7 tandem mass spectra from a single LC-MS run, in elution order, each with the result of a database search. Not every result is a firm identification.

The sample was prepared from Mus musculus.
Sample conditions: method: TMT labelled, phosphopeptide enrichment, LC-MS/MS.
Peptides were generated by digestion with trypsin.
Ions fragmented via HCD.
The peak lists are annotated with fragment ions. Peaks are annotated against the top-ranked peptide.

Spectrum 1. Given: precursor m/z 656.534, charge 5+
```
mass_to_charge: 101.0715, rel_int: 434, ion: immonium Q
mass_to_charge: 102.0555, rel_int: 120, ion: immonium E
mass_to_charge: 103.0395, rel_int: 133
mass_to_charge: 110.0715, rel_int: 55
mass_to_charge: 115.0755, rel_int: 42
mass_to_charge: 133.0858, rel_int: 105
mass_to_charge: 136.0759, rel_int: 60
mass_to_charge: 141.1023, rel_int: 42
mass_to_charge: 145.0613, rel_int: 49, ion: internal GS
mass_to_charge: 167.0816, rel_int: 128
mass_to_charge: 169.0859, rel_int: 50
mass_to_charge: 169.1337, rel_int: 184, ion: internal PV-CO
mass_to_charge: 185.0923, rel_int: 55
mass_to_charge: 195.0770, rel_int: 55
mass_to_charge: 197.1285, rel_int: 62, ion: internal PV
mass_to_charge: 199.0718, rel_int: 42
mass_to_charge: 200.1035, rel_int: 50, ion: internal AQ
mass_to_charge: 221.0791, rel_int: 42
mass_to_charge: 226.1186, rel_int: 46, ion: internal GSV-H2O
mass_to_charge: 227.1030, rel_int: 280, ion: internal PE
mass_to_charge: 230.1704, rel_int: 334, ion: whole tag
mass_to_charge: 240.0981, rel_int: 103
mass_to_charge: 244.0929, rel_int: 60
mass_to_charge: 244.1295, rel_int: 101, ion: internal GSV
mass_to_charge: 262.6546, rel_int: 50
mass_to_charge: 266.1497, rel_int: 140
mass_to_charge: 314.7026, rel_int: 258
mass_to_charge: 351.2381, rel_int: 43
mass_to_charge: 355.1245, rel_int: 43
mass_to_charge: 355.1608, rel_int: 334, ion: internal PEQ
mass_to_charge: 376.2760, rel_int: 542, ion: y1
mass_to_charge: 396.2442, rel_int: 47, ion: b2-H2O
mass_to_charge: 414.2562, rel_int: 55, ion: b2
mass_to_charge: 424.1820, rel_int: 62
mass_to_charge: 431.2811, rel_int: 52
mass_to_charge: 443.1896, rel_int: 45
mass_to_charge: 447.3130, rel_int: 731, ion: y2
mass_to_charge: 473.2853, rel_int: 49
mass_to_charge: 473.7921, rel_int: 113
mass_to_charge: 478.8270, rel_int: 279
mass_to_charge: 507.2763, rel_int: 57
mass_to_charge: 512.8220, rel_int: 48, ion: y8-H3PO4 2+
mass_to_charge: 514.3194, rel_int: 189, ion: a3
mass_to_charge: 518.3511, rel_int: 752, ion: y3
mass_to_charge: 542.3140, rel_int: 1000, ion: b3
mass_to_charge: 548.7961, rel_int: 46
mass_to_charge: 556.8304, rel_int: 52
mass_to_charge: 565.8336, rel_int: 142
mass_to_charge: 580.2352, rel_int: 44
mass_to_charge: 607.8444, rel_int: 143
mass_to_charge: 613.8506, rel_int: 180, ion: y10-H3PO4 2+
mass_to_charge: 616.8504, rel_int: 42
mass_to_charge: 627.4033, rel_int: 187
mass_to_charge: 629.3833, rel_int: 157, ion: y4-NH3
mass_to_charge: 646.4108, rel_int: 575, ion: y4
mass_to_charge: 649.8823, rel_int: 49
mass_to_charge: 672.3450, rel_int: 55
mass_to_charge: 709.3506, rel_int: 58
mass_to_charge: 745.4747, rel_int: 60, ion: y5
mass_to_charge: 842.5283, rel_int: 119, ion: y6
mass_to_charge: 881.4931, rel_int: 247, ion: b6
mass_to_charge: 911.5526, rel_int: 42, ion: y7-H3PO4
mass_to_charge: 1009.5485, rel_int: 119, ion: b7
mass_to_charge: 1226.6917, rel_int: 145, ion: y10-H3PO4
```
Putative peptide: (tmt)-PSQLPEQSSSAQQNGSVSDIS(ph)PVQAAK(tmt) (0.95)
Neutral mass: 3277.634 Da
Residues whose order the peaks leave open: P1-S2, L4-E6, S8-S21

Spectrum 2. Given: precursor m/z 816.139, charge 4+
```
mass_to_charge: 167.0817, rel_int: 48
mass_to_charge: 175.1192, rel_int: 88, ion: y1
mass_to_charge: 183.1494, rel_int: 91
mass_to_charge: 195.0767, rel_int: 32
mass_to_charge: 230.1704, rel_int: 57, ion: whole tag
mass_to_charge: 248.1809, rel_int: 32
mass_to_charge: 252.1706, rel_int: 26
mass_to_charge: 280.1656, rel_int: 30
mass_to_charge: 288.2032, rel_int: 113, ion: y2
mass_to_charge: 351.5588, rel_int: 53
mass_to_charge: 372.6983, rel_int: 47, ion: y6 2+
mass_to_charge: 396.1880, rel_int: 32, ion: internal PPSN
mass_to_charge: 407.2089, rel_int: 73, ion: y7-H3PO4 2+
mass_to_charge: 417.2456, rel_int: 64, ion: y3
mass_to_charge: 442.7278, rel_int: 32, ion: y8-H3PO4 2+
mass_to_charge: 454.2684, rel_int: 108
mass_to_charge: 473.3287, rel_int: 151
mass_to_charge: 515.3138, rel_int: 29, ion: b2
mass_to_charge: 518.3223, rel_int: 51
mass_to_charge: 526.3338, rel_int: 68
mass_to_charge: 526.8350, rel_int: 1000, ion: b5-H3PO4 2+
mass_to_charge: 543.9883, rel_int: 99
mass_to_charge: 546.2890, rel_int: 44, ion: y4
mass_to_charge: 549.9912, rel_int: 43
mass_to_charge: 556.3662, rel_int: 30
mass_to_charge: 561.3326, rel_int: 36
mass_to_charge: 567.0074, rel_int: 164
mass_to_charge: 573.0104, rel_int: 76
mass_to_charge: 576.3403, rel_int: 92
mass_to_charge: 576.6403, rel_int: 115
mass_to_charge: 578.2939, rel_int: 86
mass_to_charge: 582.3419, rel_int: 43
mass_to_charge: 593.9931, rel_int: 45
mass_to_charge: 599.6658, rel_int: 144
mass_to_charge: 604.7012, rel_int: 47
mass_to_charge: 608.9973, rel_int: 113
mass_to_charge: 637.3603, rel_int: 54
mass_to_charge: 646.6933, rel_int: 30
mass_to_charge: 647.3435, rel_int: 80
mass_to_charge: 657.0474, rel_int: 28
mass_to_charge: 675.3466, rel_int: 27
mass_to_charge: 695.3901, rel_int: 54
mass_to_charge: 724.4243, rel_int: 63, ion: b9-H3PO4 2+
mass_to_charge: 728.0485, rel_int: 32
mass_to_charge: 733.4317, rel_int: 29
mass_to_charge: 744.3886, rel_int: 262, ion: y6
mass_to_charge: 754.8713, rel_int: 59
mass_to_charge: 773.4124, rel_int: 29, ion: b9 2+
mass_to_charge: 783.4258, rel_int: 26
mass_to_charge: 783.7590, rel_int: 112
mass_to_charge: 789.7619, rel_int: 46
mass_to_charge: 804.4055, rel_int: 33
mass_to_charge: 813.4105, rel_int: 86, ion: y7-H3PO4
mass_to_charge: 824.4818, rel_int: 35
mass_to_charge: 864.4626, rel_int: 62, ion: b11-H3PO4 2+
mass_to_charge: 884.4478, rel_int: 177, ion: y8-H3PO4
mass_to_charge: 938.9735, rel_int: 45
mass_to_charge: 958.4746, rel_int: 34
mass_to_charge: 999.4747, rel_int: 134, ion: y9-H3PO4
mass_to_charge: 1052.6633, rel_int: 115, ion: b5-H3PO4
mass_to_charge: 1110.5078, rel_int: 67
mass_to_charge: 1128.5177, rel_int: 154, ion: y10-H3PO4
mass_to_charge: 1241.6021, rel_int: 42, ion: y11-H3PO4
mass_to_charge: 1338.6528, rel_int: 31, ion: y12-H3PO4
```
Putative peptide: (tmt)-ERPK(tmt)T(ph)PPSNLS(ph)PIEDAS(ph)PTEELR (0.98)
Neutral mass: 3260.527 Da
Residues whose order the peaks leave open: E1-R2, P3-N9, L10-S17, P18-T19

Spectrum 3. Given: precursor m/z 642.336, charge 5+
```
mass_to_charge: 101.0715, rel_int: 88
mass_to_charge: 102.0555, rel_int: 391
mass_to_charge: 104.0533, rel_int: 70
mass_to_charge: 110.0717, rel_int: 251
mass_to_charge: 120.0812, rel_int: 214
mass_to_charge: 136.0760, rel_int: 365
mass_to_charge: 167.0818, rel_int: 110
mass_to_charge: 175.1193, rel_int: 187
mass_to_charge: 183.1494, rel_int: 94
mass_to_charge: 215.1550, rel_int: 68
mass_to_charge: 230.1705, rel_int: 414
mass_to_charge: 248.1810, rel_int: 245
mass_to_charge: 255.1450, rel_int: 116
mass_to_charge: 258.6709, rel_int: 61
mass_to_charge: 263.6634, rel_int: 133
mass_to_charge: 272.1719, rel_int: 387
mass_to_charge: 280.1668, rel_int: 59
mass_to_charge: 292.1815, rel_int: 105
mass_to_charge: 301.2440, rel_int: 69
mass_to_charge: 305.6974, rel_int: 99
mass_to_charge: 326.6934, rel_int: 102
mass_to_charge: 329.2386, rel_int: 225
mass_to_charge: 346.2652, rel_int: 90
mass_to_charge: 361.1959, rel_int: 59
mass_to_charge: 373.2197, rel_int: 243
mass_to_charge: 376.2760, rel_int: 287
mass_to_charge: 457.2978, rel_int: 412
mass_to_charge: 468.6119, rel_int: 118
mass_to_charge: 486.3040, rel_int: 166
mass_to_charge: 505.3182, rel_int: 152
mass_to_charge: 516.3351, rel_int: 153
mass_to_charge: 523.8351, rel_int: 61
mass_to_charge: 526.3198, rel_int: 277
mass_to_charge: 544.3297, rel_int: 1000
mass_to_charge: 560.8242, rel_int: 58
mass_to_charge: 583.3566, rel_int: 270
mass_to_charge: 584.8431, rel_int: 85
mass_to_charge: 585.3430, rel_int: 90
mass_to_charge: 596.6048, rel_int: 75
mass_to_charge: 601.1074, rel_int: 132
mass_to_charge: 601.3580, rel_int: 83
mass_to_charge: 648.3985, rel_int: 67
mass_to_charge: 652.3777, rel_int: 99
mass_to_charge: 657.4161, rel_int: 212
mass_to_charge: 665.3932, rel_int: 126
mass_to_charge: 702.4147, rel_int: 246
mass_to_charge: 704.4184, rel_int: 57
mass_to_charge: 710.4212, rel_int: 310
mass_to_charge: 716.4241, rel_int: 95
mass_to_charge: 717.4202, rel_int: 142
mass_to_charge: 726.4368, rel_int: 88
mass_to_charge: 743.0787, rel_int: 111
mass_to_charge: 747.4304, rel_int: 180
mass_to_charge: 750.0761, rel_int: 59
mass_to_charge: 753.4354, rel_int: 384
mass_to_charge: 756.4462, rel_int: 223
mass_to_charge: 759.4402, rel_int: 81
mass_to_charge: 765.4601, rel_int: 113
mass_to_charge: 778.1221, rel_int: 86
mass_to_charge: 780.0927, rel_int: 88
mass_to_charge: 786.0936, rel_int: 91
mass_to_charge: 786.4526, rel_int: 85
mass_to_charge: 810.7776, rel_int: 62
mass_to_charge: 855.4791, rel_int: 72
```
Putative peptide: not identified
Neutral mass: 3206.644 Da

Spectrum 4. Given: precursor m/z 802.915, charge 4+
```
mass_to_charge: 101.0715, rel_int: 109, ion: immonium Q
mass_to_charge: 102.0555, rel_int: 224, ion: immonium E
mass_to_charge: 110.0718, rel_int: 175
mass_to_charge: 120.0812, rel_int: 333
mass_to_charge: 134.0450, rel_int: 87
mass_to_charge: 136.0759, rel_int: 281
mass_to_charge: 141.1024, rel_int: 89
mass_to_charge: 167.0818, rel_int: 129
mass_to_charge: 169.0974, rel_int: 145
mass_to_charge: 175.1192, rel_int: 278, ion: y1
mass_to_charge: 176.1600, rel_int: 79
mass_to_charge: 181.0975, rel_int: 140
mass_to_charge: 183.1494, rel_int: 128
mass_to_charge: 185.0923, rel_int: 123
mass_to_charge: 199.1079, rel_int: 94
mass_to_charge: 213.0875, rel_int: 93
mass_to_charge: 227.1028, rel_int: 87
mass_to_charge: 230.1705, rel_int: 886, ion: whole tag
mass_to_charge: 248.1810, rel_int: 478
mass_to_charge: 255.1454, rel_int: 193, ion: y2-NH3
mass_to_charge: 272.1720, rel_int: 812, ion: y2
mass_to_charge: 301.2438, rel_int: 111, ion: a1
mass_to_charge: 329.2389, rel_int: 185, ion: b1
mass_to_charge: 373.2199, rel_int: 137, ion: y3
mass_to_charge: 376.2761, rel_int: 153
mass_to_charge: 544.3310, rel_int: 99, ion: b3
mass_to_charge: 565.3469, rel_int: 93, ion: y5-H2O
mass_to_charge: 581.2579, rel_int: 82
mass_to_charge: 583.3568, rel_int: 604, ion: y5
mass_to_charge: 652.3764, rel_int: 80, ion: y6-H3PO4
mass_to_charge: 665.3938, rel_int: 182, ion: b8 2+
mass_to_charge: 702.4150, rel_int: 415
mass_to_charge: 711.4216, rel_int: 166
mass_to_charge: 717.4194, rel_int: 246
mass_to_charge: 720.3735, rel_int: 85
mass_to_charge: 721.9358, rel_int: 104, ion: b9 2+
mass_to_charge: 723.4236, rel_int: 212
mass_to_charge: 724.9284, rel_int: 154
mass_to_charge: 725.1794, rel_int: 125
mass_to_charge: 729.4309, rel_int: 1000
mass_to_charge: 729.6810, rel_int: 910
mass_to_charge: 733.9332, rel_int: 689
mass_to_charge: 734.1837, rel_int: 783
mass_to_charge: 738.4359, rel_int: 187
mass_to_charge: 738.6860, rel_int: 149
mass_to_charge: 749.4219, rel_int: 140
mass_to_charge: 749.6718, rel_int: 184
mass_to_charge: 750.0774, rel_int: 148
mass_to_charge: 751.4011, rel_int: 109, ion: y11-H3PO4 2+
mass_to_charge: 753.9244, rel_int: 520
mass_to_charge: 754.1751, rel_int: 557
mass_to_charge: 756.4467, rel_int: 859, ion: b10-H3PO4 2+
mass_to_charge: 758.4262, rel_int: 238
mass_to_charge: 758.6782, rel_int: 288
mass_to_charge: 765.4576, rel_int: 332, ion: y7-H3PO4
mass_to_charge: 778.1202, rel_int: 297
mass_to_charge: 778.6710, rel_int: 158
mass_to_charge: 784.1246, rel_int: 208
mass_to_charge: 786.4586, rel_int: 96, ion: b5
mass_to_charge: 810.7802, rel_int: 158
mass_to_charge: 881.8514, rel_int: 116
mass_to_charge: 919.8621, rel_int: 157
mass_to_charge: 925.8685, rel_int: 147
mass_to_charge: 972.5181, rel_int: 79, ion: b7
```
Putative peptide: (tmt)-VQSLEGEK(tmt)LS(ph)PK(tmt)S(ph)DIS(ph)PLTPR (0.99)
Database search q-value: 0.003
Neutral mass: 3207.631 Da
Residues whose order the peaks leave open: Q2-S3, L4-E5, G6-E7, S10-S16, P17-L18

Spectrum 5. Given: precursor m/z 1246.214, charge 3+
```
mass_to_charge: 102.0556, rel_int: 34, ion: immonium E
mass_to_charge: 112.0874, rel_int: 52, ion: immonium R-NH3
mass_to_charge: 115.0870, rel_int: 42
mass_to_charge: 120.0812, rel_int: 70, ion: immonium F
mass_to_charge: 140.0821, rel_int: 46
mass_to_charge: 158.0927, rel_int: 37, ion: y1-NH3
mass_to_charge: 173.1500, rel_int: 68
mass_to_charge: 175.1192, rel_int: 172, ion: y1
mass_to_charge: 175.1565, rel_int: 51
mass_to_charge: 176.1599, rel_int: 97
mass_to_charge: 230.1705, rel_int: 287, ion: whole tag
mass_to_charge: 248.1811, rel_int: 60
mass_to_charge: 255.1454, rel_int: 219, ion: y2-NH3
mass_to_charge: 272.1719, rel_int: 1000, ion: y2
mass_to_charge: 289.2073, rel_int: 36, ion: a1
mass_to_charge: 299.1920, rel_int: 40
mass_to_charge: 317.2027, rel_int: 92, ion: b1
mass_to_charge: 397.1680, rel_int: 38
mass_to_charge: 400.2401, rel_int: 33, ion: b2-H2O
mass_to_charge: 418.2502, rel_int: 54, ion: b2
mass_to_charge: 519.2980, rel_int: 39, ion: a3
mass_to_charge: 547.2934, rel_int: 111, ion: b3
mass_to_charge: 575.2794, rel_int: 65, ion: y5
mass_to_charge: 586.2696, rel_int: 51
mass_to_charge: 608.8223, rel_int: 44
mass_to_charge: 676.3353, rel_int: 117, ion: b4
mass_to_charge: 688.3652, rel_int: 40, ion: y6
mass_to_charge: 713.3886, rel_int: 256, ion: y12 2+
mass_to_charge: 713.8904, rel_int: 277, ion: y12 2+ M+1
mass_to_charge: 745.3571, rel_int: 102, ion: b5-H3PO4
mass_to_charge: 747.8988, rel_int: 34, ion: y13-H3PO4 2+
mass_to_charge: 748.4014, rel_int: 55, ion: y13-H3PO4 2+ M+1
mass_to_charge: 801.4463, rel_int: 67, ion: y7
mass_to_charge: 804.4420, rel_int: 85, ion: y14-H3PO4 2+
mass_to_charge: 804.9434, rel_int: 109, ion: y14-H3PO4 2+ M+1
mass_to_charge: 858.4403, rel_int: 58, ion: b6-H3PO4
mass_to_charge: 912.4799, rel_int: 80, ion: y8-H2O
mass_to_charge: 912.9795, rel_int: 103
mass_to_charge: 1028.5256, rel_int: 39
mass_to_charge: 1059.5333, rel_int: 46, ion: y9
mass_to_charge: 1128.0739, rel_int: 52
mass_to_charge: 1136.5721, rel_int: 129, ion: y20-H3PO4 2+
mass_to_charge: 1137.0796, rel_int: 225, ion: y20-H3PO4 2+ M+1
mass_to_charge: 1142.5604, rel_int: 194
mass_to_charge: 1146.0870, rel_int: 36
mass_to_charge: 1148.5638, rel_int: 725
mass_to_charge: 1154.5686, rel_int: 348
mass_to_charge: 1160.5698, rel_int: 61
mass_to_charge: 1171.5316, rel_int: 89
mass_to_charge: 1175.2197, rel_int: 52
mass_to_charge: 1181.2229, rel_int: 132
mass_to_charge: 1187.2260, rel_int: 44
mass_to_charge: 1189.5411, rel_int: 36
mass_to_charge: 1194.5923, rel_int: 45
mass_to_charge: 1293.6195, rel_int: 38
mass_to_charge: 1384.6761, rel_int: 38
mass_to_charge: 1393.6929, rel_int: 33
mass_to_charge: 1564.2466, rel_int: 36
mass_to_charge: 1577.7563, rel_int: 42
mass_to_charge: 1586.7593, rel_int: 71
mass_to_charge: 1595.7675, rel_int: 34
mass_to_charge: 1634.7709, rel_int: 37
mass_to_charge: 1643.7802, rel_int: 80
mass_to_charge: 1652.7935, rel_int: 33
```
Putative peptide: (tmt)-STEES(ph)LS(ph)EDAFTESELS(ph)PIREELLSSEPR (0.55) / (tmt)-STEES(ph)LSEDAFT(ph)ESELS(ph)PIREELLSSEPR (0.25) / (tmt)-STEES(ph)LSEDAFTES(ph)ELS(ph)PIREELLSSEPR (0.05) / (tmt)-STEESLS(ph)EDAFT(ph)ESELS(ph)PIREELLSSEPR (0.05)
These differ only in where the modification sits.
Neutral mass: 3735.620 Da

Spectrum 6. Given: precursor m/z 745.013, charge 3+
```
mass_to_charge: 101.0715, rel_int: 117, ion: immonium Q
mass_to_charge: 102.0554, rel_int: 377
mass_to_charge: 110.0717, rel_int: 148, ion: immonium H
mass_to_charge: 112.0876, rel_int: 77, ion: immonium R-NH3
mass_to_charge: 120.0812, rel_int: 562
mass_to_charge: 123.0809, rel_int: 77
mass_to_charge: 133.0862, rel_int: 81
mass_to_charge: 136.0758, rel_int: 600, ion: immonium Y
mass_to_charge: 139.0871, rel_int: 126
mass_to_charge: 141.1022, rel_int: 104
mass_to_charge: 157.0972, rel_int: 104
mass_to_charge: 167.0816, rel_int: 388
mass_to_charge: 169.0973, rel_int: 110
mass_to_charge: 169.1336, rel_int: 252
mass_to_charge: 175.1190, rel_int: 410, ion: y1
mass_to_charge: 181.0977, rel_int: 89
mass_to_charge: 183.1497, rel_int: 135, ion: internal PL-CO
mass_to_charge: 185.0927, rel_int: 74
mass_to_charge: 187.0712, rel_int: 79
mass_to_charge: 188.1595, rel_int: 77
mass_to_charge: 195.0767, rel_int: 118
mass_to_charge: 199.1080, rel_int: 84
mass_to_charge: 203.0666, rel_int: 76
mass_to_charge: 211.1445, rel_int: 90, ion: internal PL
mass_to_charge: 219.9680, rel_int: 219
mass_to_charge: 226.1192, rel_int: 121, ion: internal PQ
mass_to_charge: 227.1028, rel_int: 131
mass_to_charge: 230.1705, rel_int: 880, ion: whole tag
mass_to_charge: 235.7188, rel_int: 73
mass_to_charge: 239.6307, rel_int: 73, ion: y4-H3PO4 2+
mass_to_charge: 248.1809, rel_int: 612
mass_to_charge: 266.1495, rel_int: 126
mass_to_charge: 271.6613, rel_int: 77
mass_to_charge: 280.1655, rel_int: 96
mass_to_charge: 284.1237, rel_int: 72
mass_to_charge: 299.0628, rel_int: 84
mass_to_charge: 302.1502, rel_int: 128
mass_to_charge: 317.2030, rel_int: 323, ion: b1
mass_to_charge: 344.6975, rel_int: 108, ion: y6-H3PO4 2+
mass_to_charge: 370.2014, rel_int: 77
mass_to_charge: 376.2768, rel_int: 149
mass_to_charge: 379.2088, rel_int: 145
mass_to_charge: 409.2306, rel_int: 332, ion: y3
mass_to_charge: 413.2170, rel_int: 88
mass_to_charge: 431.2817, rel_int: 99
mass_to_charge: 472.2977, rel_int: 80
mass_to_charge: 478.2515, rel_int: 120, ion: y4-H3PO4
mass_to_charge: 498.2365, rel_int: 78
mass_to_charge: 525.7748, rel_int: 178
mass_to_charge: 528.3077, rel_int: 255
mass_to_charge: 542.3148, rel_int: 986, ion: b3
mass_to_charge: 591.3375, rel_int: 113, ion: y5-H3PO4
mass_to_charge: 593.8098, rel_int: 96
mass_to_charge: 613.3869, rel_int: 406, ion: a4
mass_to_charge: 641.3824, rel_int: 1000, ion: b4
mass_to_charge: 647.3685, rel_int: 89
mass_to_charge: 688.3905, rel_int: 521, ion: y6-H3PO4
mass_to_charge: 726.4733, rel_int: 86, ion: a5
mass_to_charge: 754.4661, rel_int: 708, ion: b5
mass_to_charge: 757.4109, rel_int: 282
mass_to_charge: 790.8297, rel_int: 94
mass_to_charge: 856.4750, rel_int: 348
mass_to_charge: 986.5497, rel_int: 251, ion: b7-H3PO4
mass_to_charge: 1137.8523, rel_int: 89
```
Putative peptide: (tmt)-SPQVLYS(ph)PVS(ph)PLS(ph)PHR (0.45)
Neutral mass: 2232.017 Da

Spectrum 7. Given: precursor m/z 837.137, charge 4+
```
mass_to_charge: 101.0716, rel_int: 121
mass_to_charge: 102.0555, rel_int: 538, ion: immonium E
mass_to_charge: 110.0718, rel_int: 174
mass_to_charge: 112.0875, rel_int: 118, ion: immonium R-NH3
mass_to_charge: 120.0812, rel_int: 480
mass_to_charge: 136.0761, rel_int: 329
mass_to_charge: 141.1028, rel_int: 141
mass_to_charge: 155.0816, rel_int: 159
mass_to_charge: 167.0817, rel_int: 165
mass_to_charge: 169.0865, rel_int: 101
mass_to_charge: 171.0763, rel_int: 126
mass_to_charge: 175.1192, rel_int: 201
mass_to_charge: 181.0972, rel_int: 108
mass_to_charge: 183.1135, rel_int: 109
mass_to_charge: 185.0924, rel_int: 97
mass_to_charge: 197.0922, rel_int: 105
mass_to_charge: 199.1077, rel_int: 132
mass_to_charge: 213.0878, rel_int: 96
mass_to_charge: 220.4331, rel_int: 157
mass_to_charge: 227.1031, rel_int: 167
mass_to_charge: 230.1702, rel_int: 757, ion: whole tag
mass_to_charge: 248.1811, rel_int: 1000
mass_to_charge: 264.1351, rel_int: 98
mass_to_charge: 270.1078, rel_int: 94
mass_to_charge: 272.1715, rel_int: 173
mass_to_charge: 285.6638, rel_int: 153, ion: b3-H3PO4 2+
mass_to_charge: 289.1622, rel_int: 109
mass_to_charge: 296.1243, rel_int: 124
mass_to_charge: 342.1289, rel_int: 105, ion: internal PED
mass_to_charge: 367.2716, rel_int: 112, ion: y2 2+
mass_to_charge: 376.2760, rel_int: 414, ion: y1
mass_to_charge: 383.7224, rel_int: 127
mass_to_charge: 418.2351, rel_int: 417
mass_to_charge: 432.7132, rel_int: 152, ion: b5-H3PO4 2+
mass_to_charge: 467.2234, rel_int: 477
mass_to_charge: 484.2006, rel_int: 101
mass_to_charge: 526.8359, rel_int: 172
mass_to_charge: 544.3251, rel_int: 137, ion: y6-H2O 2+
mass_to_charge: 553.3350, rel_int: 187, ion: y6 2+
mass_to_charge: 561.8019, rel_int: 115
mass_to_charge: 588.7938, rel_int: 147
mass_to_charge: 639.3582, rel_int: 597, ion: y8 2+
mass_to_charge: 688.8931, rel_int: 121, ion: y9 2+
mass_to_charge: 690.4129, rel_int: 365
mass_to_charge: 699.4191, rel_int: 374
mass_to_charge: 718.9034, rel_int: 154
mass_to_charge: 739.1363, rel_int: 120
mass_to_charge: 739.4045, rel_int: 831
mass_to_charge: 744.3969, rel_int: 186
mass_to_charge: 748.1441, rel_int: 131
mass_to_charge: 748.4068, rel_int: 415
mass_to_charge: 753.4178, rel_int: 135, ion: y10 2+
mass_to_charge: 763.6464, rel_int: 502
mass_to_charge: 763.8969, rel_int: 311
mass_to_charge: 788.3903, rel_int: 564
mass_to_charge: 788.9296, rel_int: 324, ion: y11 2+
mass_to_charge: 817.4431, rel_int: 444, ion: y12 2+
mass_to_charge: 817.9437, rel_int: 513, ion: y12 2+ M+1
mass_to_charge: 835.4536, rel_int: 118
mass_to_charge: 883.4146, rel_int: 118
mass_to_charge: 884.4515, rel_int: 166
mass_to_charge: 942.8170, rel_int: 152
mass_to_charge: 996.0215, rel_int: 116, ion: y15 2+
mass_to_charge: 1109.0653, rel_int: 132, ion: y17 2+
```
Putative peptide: (tmt)-RDS(ph)LT(ph)S(ph)PEDELGAEVGDEAGDK(tmt)K(tmt) (0.75)
Neutral mass: 3344.519 Da